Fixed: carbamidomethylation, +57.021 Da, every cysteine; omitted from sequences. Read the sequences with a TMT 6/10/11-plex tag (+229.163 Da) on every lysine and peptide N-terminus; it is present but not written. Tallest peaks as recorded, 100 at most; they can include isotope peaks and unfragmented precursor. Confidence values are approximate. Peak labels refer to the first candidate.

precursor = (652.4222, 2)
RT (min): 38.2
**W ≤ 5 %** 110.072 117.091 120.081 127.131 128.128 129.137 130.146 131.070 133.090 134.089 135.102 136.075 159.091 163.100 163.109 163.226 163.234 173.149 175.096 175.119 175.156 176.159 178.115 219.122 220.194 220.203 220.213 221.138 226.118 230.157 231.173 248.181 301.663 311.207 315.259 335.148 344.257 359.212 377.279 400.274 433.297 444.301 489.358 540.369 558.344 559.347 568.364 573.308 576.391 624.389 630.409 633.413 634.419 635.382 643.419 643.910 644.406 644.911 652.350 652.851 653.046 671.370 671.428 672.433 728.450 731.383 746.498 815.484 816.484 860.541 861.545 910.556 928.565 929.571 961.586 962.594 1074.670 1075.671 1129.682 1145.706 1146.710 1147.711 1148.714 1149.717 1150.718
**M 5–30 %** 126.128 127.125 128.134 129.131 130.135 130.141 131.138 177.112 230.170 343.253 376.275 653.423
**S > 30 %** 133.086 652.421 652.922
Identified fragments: 376.275 [y1], 489.358 [y2], 576.391 [y3], 633.413 [y4], 746.498 [y5], 860.541 [y6], 961.586 [y7], 343.253 [b1], 444.301 [b2], 558.344 [b3], 671.428 [b4], 728.450 [b5], 815.484 [b6], 928.565 [b7], 910.556 [b7-H2O], 315.259 [a1], 643.419 [precursor-H2O^2], 643.910 [precursor-NH3^2], 652.421 [precursor^2], 230.170 [whole tag], 126.128 [reporter ion], 127.125 [reporter ion], 127.131 [reporter ion], 128.128 [reporter ion], 128.134 [reporter ion], 129.131 [reporter ion], 129.137 [reporter ion], 130.135 [reporter ion], 130.141 [reporter ion], 130.146 [reporter ion], 131.138 [reporter ion], 231.173 [whole tag isotope], 344.257 [b1 isotope], 377.279 [y1 isotope], 559.347 [b3 isotope], 634.419 [y4 isotope], 644.406 [precursor-NH3^2 isotope], 644.911 [precursor-NH3^2 2nd isotope], 652.922 [precursor^2 isotope], 653.423 [precursor^2 2nd isotope], 672.433 [b4 isotope], 816.484 [b6 isotope], 861.545 [y6 isotope], 929.571 [b7 isotope], 962.594 [y7 isotope]
Matches:
1. LTNLGSIK, 99%
Modified residues: only the fixed ones
Calculated mass: 1302.8277 Da
Mass error: +1.7 ppm
Explained intensity: 75%
Backbone bonds with an ion: 7 of 7
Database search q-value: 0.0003
From protein: Pyridoxal phosphate-dependent aminotransferase family protein (DQK91_13205, A0A6P1ZG08)
Location: 113-120
Observed mass: 1302.830 Da
Cleavage: one end was not made by the enzyme
Order taken from the database: none

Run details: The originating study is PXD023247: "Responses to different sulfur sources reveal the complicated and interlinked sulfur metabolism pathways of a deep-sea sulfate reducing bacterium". Organism: Oceanidesulfovibrio marinus. Conditions of this sample: run type: fraction series; strain: CS1; material: cells. Proteolysis: trypsin. For these measurements the instrument was Q Exactive Plus and fragmentation was done by HCD.